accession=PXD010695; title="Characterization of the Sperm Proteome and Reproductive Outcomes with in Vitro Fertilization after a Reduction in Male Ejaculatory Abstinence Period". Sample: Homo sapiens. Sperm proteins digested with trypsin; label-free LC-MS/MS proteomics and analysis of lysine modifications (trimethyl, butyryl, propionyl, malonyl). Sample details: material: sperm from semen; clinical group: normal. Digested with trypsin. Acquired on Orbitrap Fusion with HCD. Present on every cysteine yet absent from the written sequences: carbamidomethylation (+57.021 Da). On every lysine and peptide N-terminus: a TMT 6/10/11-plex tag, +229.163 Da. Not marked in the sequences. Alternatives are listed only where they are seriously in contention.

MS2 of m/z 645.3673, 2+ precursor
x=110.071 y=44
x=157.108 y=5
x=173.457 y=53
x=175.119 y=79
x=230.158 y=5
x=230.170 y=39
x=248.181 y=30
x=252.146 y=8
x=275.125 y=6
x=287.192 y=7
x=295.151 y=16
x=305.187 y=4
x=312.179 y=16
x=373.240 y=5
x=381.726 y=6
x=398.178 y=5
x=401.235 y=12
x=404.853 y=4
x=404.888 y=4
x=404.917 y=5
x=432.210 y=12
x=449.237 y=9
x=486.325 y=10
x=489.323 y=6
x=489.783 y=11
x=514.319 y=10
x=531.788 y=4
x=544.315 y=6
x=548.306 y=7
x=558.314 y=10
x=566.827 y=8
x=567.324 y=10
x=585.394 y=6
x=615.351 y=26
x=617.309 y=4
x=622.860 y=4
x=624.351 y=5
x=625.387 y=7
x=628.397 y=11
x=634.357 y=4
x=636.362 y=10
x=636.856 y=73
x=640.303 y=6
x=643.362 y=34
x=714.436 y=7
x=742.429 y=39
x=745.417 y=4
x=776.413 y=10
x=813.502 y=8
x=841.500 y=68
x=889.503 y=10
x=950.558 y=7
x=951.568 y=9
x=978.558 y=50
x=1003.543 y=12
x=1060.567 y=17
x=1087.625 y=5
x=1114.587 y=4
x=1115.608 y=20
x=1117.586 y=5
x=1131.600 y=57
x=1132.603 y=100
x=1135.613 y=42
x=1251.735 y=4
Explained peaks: 110.071 -> immonium H | 157.108 -> y1-H2O | 175.119 -> y1 | 230.170 -> whole tag | 275.125 -> internal HH | 287.192 -> b1 | 295.151 -> y2-NH3 | 312.179 -> y2 | 373.240 -> a2 | 401.235 -> b2 | 432.210 -> y3-NH3 | 449.237 -> y3 | 486.325 -> a3 | 489.783 -> b7 2+ | 514.319 -> b3 | 548.306 -> y4 | 558.314 -> b8 2+ | 636.362 -> parent-H2O 2+ | 636.856 -> parent-NH3 2+ | 643.362 -> b4 | 714.436 -> a5 | 742.429 -> b5 | 776.413 -> y6 | 813.502 -> a6 | 841.500 -> b6 | 889.503 -> y7 | 950.558 -> a7 | 978.558 -> b7 | 1003.543 -> y8 | 1087.625 -> a8 | 1115.608 -> b8
Hits:
  GNLEVVHHR, 0.99
Modified residues: only the fixed ones | Monoisotopic mass: 1288.7203 Da | Mass error: -0.2 ppm | Share of listed intensity explained: 58% | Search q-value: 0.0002 | From protein: Elongator complex protein 1 (ELP1, O95163) | Location: 714-722 | Neutral mass: 1288.720 Da | Stretches of unproven order: none